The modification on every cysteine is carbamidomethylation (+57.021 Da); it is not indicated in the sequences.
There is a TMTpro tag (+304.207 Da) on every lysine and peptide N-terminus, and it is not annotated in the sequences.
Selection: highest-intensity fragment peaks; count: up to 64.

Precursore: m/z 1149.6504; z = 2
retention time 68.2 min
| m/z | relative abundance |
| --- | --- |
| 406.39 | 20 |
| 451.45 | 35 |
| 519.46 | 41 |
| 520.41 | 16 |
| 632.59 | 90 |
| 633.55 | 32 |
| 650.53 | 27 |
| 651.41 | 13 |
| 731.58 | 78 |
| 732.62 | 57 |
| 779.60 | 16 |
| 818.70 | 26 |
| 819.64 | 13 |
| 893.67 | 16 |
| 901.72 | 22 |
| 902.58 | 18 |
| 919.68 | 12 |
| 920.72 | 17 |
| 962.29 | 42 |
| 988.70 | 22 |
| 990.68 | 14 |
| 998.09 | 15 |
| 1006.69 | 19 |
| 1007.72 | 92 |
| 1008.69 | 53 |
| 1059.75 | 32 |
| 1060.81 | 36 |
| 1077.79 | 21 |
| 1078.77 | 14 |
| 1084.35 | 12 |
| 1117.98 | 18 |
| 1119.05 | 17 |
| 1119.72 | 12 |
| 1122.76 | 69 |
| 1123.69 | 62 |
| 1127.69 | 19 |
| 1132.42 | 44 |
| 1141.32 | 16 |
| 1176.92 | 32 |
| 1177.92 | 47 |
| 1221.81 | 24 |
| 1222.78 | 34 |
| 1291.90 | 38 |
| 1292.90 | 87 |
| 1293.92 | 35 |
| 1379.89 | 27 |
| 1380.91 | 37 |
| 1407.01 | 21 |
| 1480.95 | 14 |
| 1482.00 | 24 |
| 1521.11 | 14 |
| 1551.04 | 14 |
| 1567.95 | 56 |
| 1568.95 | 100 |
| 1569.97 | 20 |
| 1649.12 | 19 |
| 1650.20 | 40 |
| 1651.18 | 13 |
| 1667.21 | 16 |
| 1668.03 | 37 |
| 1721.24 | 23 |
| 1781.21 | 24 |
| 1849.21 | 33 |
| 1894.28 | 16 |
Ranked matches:
- TLLVSTSAVDNNEAQK	99%
Molecular formula: C86[13C]14H170N22[15N]4O34 | Calculated monoisotopic mass: 2297.2724 Da | Bonds covered: 14 of 15 | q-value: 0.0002 | From protein: RNA-binding protein 26 (RBM26, Q5T8P6)
Identified fragments:
  451.45 y1
  650.53 y3
  779.60 y4
  893.67 y5
  1007.72 y6
  1122.76 y7
  1221.81 y8
  1292.90 y9
  1379.89 y10
  1480.95 y11
  1567.95 y12
  406.39 b1
  519.46 b2
  632.59 b3
  731.58 b4
  818.70 b5
  919.68 b6
  1006.69 b7
  1077.79 b8
  1176.92 b9
  1291.90 b10
  1649.12 b13
  990.68 y6-NH3
  901.72 b6-H2O
  988.70 b7-H2O
  1059.75 b8-H2O
  520.41 b2 13C
  633.55 b3 13C
  651.41 y3 13C
  819.64 b5 13C
  1008.69 y6 13C
  1078.77 b8 13C
  1293.92 y9 13C

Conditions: The sample originates from Homo sapiens. Recorded for this sample: strain: Ramos; material: cells. The protease here was trypsin. Tandem mass spectra were obtained by CID. Low-resolution MS/MS; allow 0.5 m/z on fragment masses.